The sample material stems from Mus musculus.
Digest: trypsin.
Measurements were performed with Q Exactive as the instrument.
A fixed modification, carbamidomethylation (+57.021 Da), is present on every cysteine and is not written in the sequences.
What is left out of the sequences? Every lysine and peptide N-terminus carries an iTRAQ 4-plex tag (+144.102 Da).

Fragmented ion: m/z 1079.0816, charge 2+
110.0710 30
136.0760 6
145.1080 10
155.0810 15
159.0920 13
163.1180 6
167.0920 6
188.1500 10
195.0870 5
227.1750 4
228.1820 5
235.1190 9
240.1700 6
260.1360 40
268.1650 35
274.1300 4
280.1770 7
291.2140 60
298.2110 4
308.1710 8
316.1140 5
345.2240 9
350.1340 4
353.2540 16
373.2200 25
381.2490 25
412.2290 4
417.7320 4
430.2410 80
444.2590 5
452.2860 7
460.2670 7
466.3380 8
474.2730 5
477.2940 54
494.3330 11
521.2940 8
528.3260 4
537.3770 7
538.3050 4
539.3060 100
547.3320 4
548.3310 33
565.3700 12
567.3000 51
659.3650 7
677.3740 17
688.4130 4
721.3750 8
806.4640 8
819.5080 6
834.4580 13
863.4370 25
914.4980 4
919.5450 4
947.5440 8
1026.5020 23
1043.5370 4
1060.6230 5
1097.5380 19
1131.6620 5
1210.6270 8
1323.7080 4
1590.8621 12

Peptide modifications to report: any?
Nope.

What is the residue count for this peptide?
Residues: 17.

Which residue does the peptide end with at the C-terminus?
Lysine (K).

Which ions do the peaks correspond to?
291.2140 is y1; 477.2940 is y2; 548.3310 is y3; 677.3740 is y4; 863.4370 is y6; 1026.5020 is y7; 1097.5380 is y8; 1210.6270 is y9; 1323.7080 is y10; 1590.8621 is y13; 260.1360 is b1; 373.2200 is b2; 430.2410 is b3; 567.3000 is b4; 721.3750 is b6; 834.4580 is b7; 947.5440 is b8; 474.2730 is b8^2; 1060.6230 is b9; 1131.6620 is b10; 460.2670 is y2-NH3; 659.3650 is y4-H2O; 412.2290 is b3-H2O; 345.2240 is a2; 539.3060 is a4; 806.4640 is a7; 919.5450 is a8; 155.0810 is int. PG; 167.0920 is int. GH-CO; 195.0870 is int. GH; 227.1750 is int. LL; 235.1190 is int. HP; 268.1650 is int. PGL; 298.2110 is int. LLA; 308.1710 is int. LGH; 316.1140 is int. GEE; 350.1340 is int. YGE; 381.2490 is int. PGLL; 494.3330 is int. PGLLL; 565.3700 is int. PGLLLA; 110.0710 is immonium H; 136.0760 is immonium Y; 159.0920 is immonium W; 145.1080 is intact tag

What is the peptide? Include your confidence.
DLGHPGLLLAYGEEAWK
Assignment confidence: 0.99
Competing matches: none

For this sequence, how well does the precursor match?
That is an error of -1.1 ppm, since the calculated m/z is 1079.0828.

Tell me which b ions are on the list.
b1, b2, b3, b4, b6, b7, b8, b9 and b10.